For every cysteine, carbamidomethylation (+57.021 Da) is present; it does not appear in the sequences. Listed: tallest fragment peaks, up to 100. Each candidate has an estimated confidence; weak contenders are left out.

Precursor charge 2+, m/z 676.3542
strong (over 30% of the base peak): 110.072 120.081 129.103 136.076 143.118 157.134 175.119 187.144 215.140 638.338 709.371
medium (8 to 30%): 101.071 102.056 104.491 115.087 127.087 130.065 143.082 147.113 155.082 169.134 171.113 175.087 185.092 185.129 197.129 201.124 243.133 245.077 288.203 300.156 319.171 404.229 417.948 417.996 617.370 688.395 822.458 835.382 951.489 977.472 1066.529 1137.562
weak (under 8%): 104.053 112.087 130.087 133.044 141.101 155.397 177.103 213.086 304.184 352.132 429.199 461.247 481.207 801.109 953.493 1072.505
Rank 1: TLADELAPHAGTR
Confidence in the match: confident
Close rivals: nothing close
Modified residues: none
Formula: C57H94N18O20
Calculated mass: 1350.6892 Da
Precursor error: +3.5 ppm
Cleavages seen: 8 of 12
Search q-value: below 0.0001
Precursor neutral mass: 1350.694 Da
Order not fixed by the main ion series: T1-L2, P8-H9, A10-T12
Peak identities: 102.056 is imm(E); 110.072 is imm(H); 112.087 is imm(R-NH3); 157.134 is internal LA-CO; 175.119 is y1; 185.129 is internal LA; 187.144 is a2; 197.129 is b2-H2O; 215.140 is b2; 243.133 is internal EL; 245.077 is internal DE; 300.156 is internal LAD; 404.229 is y4; 429.199 is internal LADE; 638.338 is y6; 709.371 is y7; 822.458 is y8; 951.489 is y9; 1066.529 is y10; 1137.562 is y11

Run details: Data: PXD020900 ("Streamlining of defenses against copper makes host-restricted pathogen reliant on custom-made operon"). The specimen is from Bordetella bronchiseptica. Digestion: trypsin. Data acquired on Q Exactive.